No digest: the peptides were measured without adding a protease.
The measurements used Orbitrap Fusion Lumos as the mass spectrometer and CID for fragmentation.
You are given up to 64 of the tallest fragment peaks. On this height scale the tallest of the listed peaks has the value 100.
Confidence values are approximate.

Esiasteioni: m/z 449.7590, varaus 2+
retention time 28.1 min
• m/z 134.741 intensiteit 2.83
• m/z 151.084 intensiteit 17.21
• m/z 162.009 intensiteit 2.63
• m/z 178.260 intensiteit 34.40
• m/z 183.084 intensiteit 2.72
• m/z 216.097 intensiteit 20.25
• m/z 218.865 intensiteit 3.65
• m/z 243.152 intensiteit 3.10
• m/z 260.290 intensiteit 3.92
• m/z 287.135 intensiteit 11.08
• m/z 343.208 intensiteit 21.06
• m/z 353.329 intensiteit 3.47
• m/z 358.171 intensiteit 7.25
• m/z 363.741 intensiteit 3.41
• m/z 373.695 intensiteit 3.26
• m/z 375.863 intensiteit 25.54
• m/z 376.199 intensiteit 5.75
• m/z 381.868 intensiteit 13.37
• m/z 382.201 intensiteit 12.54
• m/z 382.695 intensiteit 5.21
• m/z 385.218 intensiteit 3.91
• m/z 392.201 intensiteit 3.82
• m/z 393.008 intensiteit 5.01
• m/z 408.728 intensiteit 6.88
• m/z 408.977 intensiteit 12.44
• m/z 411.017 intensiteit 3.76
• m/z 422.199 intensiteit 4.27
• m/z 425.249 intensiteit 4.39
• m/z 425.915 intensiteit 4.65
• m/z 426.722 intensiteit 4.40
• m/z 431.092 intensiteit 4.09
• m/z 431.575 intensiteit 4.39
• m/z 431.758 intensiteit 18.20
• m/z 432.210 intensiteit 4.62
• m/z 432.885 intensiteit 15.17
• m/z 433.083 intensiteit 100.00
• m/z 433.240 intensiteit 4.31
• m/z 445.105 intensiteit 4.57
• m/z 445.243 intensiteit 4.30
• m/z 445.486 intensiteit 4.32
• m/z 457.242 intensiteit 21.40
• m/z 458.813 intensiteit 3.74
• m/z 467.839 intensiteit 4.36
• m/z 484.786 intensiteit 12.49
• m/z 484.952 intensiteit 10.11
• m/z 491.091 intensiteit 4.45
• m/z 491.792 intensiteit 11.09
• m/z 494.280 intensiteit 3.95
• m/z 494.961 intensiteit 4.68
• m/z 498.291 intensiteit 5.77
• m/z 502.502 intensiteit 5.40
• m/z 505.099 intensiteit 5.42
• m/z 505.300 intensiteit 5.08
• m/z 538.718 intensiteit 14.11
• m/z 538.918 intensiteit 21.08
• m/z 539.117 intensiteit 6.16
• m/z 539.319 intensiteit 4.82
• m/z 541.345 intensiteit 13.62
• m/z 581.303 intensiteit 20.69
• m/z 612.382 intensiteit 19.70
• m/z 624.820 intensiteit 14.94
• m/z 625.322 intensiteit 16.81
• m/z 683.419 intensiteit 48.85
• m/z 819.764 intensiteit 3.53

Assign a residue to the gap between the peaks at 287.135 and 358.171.
Spacing 71.036 -> alanine (A), residue mass 71.037.

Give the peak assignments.
y(5) (541.35), y(6) (612.38), y(7) (683.42), b(2) (216.10), b(3) (287.14), b(4) (358.17), b(5) (457.24), y(4)-NH3 (425.25)

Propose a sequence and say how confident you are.
* SQAAVPARV [99%]

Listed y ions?
y5, y6 and y7.

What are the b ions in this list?
b2, b3, b4 and b5.

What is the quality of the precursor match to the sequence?
The theoretical m/z is 449.7589, which gives an error of +0.3 ppm.